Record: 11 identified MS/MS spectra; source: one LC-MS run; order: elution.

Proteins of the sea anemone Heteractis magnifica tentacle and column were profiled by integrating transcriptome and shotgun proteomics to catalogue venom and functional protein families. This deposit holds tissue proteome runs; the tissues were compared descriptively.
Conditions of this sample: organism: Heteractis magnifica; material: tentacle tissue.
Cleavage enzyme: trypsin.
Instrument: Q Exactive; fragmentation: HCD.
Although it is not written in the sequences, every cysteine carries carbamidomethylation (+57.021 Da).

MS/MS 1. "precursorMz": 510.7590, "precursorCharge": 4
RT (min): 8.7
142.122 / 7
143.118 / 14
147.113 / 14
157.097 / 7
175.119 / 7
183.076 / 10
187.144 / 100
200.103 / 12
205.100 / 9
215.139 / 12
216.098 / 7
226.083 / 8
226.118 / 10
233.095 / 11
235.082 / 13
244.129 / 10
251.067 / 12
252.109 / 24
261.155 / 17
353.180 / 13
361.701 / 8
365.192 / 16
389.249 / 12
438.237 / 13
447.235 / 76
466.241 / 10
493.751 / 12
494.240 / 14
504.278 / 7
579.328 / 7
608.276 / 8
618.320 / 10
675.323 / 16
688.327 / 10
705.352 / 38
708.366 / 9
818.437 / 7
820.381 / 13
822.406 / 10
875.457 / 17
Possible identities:
#1 TINHLENTNQGLSNDKNK (0.99)
PTMs: none
Theoretical neutral mass: 2039.0032 Da
Error: +1.8 ppm
Annotation:
142.122 / 7 unassigned
143.118 / 14 unassigned
147.113 / 14 y(1)
157.097 / 7 unassigned
175.119 / 7 unassigned
183.076 / 10 unassigned
187.144 / 100 a(2)
200.103 / 12 unassigned
205.100 / 9 unassigned
215.139 / 12 b(2)
216.098 / 7 int NT
226.083 / 8 unassigned
226.118 / 10 unassigned
233.095 / 11 unassigned
235.082 / 13 unassigned
244.129 / 10 y(2)-NH3
251.067 / 12 unassigned
252.109 / 24 int NH
261.155 / 17 y(2)
353.180 / 13 y(6)++
361.701 / 8 unassigned
365.192 / 16 int INH
389.249 / 12 y(3)
438.237 / 13 y(8)++
447.235 / 76 unassigned
466.241 / 10 b(4)
493.751 / 12 y(9)-NH3++
494.240 / 14 unassigned
504.278 / 7 y(4)
579.328 / 7 b(5)
608.276 / 8 unassigned
618.320 / 10 y(5)
675.323 / 16 unassigned
688.327 / 10 y(6)-NH3
705.352 / 38 y(6)
708.366 / 9 b(6)
818.437 / 7 y(7)
820.381 / 13 unassigned
822.406 / 10 b(7)
875.457 / 17 y(8)

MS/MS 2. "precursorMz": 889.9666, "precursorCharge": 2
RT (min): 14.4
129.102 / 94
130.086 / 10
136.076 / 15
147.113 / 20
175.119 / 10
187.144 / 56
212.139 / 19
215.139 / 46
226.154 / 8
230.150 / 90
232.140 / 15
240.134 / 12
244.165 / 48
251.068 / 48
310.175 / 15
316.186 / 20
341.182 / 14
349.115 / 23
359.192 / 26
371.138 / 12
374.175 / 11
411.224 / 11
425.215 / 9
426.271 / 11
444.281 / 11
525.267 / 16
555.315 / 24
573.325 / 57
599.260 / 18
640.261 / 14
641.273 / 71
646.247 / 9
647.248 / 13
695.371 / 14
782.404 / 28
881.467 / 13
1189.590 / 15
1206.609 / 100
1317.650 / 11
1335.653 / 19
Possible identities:
#1 TLTKEPNNVTGINSYK (0.99)
PTMs: none
Theoretical neutral mass: 1777.9210 Da
Error: -1.3 ppm
Annotation:
129.102 / 94 y(1)-H2O
130.086 / 10 y(1)-NH3
136.076 / 15 imm(Y)
147.113 / 20 y(1)
175.119 / 10 unassigned
187.144 / 56 a(2)
212.139 / 19 int TK-H2O
215.139 / 46 b(2)
226.154 / 8 unassigned
230.150 / 90 int TK
232.140 / 15 unassigned
240.134 / 12 unassigned
244.165 / 48 unassigned
251.068 / 48 unassigned
310.175 / 15 y(2)
316.186 / 20 b(3)
341.182 / 14 int TKE-H2O
349.115 / 23 unassigned
359.192 / 26 int TKE
371.138 / 12 unassigned
374.175 / 11 unassigned
411.224 / 11 unassigned
425.215 / 9 int PNNV
426.271 / 11 b(4)-H2O
444.281 / 11 b(4)
525.267 / 16 unassigned
555.315 / 24 b(5)-H2O
573.325 / 57 b(5)
599.260 / 18 unassigned
640.261 / 14 unassigned
641.273 / 71 unassigned
646.247 / 9 unassigned
647.248 / 13 unassigned
695.371 / 14 unassigned
782.404 / 28 y(7)
881.467 / 13 y(8)
1189.590 / 15 y(11)-NH3
1206.609 / 100 y(11)
1317.650 / 11 y(12)-H2O
1335.653 / 19 y(12)

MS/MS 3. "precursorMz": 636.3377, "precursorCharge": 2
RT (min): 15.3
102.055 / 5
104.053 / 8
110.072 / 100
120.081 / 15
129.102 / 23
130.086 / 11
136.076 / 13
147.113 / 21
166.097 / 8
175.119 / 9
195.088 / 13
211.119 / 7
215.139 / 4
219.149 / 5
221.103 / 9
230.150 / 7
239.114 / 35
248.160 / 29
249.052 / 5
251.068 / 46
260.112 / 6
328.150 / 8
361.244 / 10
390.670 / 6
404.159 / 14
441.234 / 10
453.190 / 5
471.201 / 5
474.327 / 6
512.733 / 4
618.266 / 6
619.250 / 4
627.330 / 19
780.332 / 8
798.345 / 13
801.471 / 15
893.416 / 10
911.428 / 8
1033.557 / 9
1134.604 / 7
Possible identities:
#1 HTTMPTEIITK (0.99)
PTMs: none
Theoretical neutral mass: 1270.6591 Da
Error: +1.4 ppm
Annotation:
102.055 / 5 imm(E)
104.053 / 8 imm(M)
110.072 / 100 imm(H)
120.081 / 15 unassigned
129.102 / 23 y(1)-H2O
130.086 / 11 y(1)-NH3
136.076 / 13 unassigned
147.113 / 21 y(1)
166.097 / 8 unassigned
175.119 / 9 unassigned
195.088 / 13 unassigned
211.119 / 7 a(2)
215.139 / 4 int IT
219.149 / 5 unassigned
221.103 / 9 b(2)-H2O
230.150 / 7 y(2)-H2O
239.114 / 35 b(2)
248.160 / 29 y(2)
249.052 / 5 unassigned
251.068 / 46 unassigned
260.112 / 6 unassigned
328.150 / 8 int PTE
361.244 / 10 y(3)
390.670 / 6 b(7)-H2O++
404.159 / 14 unassigned
441.234 / 10 int PTEI
453.190 / 5 b(4)-H2O
471.201 / 5 b(4)
474.327 / 6 y(4)
512.733 / 4 unassigned
618.266 / 6 unassigned
619.250 / 4 unassigned
627.330 / 19 p-H2O++
780.332 / 8 b(7)-H2O
798.345 / 13 b(7)
801.471 / 15 y(7)
893.416 / 10 b(8)-H2O
911.428 / 8 b(8)
1033.557 / 9 y(9)
1134.604 / 7 y(10)

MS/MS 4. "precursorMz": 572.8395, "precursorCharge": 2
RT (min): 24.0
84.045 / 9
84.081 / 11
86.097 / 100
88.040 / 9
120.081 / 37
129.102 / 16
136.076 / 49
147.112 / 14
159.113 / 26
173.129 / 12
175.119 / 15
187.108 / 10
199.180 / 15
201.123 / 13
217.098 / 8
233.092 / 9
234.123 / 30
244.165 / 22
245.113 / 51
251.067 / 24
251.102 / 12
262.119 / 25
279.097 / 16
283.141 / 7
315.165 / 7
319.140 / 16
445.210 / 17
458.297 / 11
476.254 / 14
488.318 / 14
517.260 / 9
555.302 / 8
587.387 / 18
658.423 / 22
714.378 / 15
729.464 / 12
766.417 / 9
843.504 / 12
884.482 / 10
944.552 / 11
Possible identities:
#1 LSTNAAVTVLR (0.99)
PTMs: none
Theoretical neutral mass: 1143.6612 Da
Error: +2.9 ppm
Annotation:
84.045 / 9 unassigned
84.081 / 11 unassigned
86.097 / 100 imm(L/I)
88.040 / 9 unassigned
120.081 / 37 unassigned
129.102 / 16 unassigned
136.076 / 49 unassigned
147.112 / 14 unassigned
159.113 / 26 unassigned
173.129 / 12 a(2)
175.119 / 15 y(1)
187.108 / 10 unassigned
199.180 / 15 unassigned
201.123 / 13 b(2)
217.098 / 8 unassigned
233.092 / 9 unassigned
234.123 / 30 unassigned
244.165 / 22 unassigned
245.113 / 51 unassigned
251.067 / 24 unassigned
251.102 / 12 unassigned
262.119 / 25 unassigned
279.097 / 16 unassigned
283.141 / 7 unassigned
315.165 / 7 unassigned
319.140 / 16 unassigned
445.210 / 17 unassigned
458.297 / 11 unassigned
476.254 / 14 unassigned
488.318 / 14 y(4)
517.260 / 9 unassigned
555.302 / 8 unassigned
587.387 / 18 y(5)
658.423 / 22 y(6)
714.378 / 15 unassigned
729.464 / 12 y(7)
766.417 / 9 unassigned
843.504 / 12 y(8)
884.482 / 10 unassigned
944.552 / 11 y(9)

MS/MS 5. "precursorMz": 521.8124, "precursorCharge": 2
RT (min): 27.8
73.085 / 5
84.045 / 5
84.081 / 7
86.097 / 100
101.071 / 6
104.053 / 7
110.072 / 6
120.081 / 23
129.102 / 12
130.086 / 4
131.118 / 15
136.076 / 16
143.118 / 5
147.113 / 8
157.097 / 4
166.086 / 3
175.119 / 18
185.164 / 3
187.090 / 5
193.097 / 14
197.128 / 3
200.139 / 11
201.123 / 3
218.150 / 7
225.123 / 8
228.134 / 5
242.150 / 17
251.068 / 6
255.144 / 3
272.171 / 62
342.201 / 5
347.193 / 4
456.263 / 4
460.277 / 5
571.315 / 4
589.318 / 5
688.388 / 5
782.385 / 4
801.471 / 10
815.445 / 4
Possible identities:
#1 IQLVEIEAK (0.98)
PTMs: none
Theoretical neutral mass: 1041.6070 Da
Error: +3.1 ppm
Annotation:
73.085 / 5 unassigned
84.045 / 5 imm(E-H2O)
84.081 / 7 imm(K-NH3)
86.097 / 100 imm(L/I)
101.071 / 6 imm(Q)
104.053 / 7 unassigned
110.072 / 6 unassigned
120.081 / 23 unassigned
129.102 / 12 y(1)-H2O
130.086 / 4 y(1)-NH3
131.118 / 15 unassigned
136.076 / 16 unassigned
143.118 / 5 unassigned
147.113 / 8 y(1)
157.097 / 4 unassigned
166.086 / 3 unassigned
175.119 / 18 unassigned
185.164 / 3 unassigned
187.090 / 5 unassigned
193.097 / 14 unassigned
197.128 / 3 unassigned
200.139 / 11 y(2)-H2O
201.123 / 3 y(2)-NH3
218.150 / 7 y(2)
225.123 / 8 b(2)-NH3
228.134 / 5 unassigned
242.150 / 17 b(2)
251.068 / 6 unassigned
255.144 / 3 unassigned
272.171 / 62 unassigned
342.201 / 5 int LVE
347.193 / 4 y(3)
456.263 / 4 y(8)-H2O++
460.277 / 5 y(4)
571.315 / 4 unassigned
589.318 / 5 y(5)
688.388 / 5 y(6)
782.385 / 4 unassigned
801.471 / 10 y(7)
815.445 / 4 unassigned

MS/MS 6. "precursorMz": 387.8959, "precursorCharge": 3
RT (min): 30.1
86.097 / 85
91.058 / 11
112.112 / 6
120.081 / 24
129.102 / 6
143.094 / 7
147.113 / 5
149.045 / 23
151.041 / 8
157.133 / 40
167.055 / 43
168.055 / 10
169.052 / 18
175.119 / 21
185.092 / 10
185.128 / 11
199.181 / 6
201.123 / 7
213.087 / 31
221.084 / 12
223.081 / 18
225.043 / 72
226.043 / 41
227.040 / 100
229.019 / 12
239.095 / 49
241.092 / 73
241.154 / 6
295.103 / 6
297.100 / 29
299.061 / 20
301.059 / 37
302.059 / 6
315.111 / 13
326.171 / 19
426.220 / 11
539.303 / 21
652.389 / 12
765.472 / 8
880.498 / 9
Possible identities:
#1 ALPDLIINHR (0.99)
PTMs: none
Theoretical neutral mass: 1160.6666 Da
Error: -0.6 ppm
Annotation:
86.097 / 85 imm(L/I)
91.058 / 11 unassigned
112.112 / 6 unassigned
120.081 / 24 unassigned
129.102 / 6 unassigned
143.094 / 7 unassigned
147.113 / 5 unassigned
149.045 / 23 unassigned
151.041 / 8 unassigned
157.133 / 40 a(2)
167.055 / 43 unassigned
168.055 / 10 unassigned
169.052 / 18 unassigned
175.119 / 21 y(1)
185.092 / 10 unassigned
185.128 / 11 b(2)
199.181 / 6 unassigned
201.123 / 7 unassigned
213.087 / 31 unassigned
221.084 / 12 unassigned
223.081 / 18 unassigned
225.043 / 72 unassigned
226.043 / 41 unassigned
227.040 / 100 unassigned
229.019 / 12 unassigned
239.095 / 49 unassigned
241.092 / 73 unassigned
241.154 / 6 unassigned
295.103 / 6 unassigned
297.100 / 29 unassigned
299.061 / 20 unassigned
301.059 / 37 unassigned
302.059 / 6 unassigned
315.111 / 13 unassigned
326.171 / 19 int LPD
426.220 / 11 y(3)
539.303 / 21 y(4)
652.389 / 12 y(5)
765.472 / 8 y(6)
880.498 / 9 y(7)

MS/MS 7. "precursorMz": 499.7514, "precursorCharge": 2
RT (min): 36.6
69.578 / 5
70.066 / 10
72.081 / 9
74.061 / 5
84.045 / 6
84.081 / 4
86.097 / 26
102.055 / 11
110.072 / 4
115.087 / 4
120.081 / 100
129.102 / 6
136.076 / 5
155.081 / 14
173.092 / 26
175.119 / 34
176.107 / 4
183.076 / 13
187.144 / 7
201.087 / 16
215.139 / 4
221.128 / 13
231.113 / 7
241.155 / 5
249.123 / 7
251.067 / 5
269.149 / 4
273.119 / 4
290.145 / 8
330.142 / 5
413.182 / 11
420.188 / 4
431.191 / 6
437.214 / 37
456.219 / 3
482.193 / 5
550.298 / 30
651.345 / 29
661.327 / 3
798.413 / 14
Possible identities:
#1 EAFTLFDR (0.99)
PTMs: none
Theoretical neutral mass: 997.4869 Da
Error: +1.4 ppm
Annotation:
69.578 / 5 unassigned
70.066 / 10 unassigned
72.081 / 9 unassigned
74.061 / 5 imm(T)
84.045 / 6 imm(E-H2O)
84.081 / 4 unassigned
86.097 / 26 imm(L/I)
102.055 / 11 a(1)
110.072 / 4 unassigned
115.087 / 4 unassigned
120.081 / 100 imm(F)
129.102 / 6 unassigned
136.076 / 5 unassigned
155.081 / 14 unassigned
173.092 / 26 a(2)
175.119 / 34 y(1)
176.107 / 4 unassigned
183.076 / 13 b(2)-H2O
187.144 / 7 int TL-CO
201.087 / 16 b(2)
215.139 / 4 int TL
221.128 / 13 int FT-CO
231.113 / 7 int FT-H2O
241.155 / 5 unassigned
249.123 / 7 int FT
251.067 / 5 unassigned
269.149 / 4 unassigned
273.119 / 4 y(2)-NH3
290.145 / 8 y(2)
330.142 / 5 b(3)-H2O
413.182 / 11 unassigned
420.188 / 4 y(3)-NH3
431.191 / 6 b(4)-H2O
437.214 / 37 y(3)
456.219 / 3 unassigned
482.193 / 5 unassigned
550.298 / 30 y(4)
651.345 / 29 y(5)
661.327 / 3 unassigned
798.413 / 14 y(6)

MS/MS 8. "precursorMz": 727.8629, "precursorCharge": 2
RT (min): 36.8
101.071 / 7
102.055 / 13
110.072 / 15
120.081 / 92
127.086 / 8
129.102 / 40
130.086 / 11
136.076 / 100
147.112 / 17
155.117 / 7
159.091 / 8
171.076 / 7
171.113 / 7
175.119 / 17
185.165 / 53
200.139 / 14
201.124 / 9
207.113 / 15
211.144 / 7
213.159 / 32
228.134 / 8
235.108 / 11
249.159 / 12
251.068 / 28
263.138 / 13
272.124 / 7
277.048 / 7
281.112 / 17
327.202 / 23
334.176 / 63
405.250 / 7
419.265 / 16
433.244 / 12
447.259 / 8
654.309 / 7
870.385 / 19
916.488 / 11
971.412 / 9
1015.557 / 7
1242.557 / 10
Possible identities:
#1 VIGTLSNMEEFSK (0.90)
PTMs: none
Theoretical neutral mass: 1453.7123 Da
Error: -0.7 ppm
Annotation:
101.071 / 7 unassigned
102.055 / 13 imm(E)
110.072 / 15 unassigned
120.081 / 92 imm(F)
127.086 / 8 unassigned
129.102 / 40 y(1)-H2O
130.086 / 11 y(1)-NH3
136.076 / 100 unassigned
147.112 / 17 y(1)
155.117 / 7 unassigned
159.091 / 8 unassigned
171.076 / 7 unassigned
171.113 / 7 unassigned
175.119 / 17 unassigned
185.165 / 53 a(2)
200.139 / 14 unassigned
201.124 / 9 unassigned
207.113 / 15 unassigned
211.144 / 7 unassigned
213.159 / 32 b(2)
228.134 / 8 unassigned
235.108 / 11 unassigned
249.159 / 12 unassigned
251.068 / 28 unassigned
263.138 / 13 unassigned
272.124 / 7 unassigned
277.048 / 7 unassigned
281.112 / 17 unassigned
327.202 / 23 unassigned
334.176 / 63 unassigned
405.250 / 7 unassigned
419.265 / 16 unassigned
433.244 / 12 unassigned
447.259 / 8 unassigned
654.309 / 7 unassigned
870.385 / 19 unassigned
916.488 / 11 unassigned
971.412 / 9 y(8)
1015.557 / 7 unassigned
1242.557 / 10 y(11)

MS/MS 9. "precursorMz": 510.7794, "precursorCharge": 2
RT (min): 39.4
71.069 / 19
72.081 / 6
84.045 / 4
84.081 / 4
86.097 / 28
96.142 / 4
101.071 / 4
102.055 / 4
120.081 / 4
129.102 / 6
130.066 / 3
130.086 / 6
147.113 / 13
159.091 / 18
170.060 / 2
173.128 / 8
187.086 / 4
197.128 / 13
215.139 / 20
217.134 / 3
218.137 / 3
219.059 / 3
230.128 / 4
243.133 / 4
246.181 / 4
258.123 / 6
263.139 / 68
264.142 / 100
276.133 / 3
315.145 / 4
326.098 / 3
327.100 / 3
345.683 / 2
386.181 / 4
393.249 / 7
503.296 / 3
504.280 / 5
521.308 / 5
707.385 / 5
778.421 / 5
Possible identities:
#1 ELAWQFVK (0.99)
PTMs: none
Theoretical neutral mass: 1019.5440 Da
Error: +0.2 ppm
Annotation:
71.069 / 19 unassigned
72.081 / 6 imm(V)
84.045 / 4 imm(E-H2O)
84.081 / 4 imm(K-NH3)
86.097 / 28 imm(L/I)
96.142 / 4 unassigned
101.071 / 4 imm(Q)
102.055 / 4 a(1)
120.081 / 4 imm(F)
129.102 / 6 y(1)-H2O
130.066 / 3 unassigned
130.086 / 6 y(1)-NH3
147.113 / 13 y(1)
159.091 / 18 imm(W)
170.060 / 2 unassigned
173.128 / 8 unassigned
187.086 / 4 unassigned
197.128 / 13 unassigned
215.139 / 20 a(2)
217.134 / 3 unassigned
218.137 / 3 unassigned
219.059 / 3 unassigned
230.128 / 4 unassigned
243.133 / 4 b(2)
246.181 / 4 y(2)
258.123 / 6 unassigned
263.139 / 68 unassigned
264.142 / 100 unassigned
276.133 / 3 unassigned
315.145 / 4 unassigned
326.098 / 3 unassigned
327.100 / 3 unassigned
345.683 / 2 y(5)-NH3++
386.181 / 4 int AWQ
393.249 / 7 y(3)
503.296 / 3 y(4)-H2O
504.280 / 5 y(4)-NH3
521.308 / 5 y(4)
707.385 / 5 y(5)
778.421 / 5 y(6)

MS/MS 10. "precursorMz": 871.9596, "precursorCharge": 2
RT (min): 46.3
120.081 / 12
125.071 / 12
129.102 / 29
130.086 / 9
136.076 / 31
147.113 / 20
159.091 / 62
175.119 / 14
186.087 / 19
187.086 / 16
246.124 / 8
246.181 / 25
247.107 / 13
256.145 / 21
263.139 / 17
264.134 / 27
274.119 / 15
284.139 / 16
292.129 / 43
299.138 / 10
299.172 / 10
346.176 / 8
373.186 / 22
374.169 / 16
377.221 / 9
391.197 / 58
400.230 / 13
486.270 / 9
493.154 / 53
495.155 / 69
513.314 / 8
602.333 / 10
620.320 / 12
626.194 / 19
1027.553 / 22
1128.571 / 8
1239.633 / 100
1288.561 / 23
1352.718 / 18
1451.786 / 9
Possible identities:
#1 QYVLPDGSQIEIGPAR (0.90)
PTMs: none
Theoretical neutral mass: 1741.8999 Da
Error: +2.7 ppm
Annotation:
120.081 / 12 unassigned
125.071 / 12 unassigned
129.102 / 29 unassigned
130.086 / 9 unassigned
136.076 / 31 imm(Y)
147.113 / 20 unassigned
159.091 / 62 unassigned
175.119 / 14 y(1)
186.087 / 19 unassigned
187.086 / 16 unassigned
246.124 / 8 unassigned
246.181 / 25 unassigned
247.107 / 13 unassigned
256.145 / 21 unassigned
263.139 / 17 int YV
264.134 / 27 a(2)
274.119 / 15 b(2)-H2O
284.139 / 16 unassigned
292.129 / 43 b(2)
299.138 / 10 unassigned
299.172 / 10 unassigned
346.176 / 8 unassigned
373.186 / 22 b(3)-H2O
374.169 / 16 b(3)-NH3
377.221 / 9 unassigned
391.197 / 58 b(3)
400.230 / 13 y(4)
486.270 / 9 b(4)-H2O
493.154 / 53 unassigned
495.155 / 69 unassigned
513.314 / 8 y(5)
602.333 / 10 unassigned
620.320 / 12 y(12)++
626.194 / 19 unassigned
1027.553 / 22 y(10)
1128.571 / 8 unassigned
1239.633 / 100 y(12)
1288.561 / 23 unassigned
1352.718 / 18 y(13)
1451.786 / 9 y(14)

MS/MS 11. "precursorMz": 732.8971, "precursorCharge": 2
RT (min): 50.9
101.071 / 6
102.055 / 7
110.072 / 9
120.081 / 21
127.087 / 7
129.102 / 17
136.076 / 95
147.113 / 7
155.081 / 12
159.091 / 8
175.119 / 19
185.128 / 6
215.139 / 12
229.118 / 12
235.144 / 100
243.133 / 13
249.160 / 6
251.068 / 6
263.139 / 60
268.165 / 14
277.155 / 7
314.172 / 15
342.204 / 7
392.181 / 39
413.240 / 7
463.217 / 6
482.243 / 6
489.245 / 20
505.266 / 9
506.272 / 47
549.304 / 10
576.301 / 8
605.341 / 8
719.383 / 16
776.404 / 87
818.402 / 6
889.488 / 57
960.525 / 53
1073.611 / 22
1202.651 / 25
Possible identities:
#1 YVELAIGNVPSFR (0.99)
PTMs: none
Theoretical neutral mass: 1463.7773 Da
Error: +1.6 ppm
Annotation:
101.071 / 6 unassigned
102.055 / 7 imm(E)
110.072 / 9 unassigned
120.081 / 21 imm(F)
127.087 / 7 unassigned
129.102 / 17 unassigned
136.076 / 95 imm(Y)
147.113 / 7 unassigned
155.081 / 12 unassigned
159.091 / 8 unassigned
175.119 / 19 y(1)
185.128 / 6 int LA
215.139 / 12 int EL-CO
229.118 / 12 int VE
235.144 / 100 a(2)
243.133 / 13 int EL
249.160 / 6 unassigned
251.068 / 6 unassigned
263.139 / 60 b(2)
268.165 / 14 unassigned
277.155 / 7 unassigned
314.172 / 15 int ELA
342.204 / 7 int VEL
392.181 / 39 b(3)
413.240 / 7 int VELA
463.217 / 6 unassigned
482.243 / 6 unassigned
489.245 / 20 y(4)-NH3
505.266 / 9 b(4)
506.272 / 47 y(4)
549.304 / 10 unassigned
576.301 / 8 b(5)
605.341 / 8 y(5)
719.383 / 16 y(6)
776.404 / 87 y(7)
818.402 / 6 unassigned
889.488 / 57 y(8)
960.525 / 53 y(9)
1073.611 / 22 y(10)
1202.651 / 25 y(11)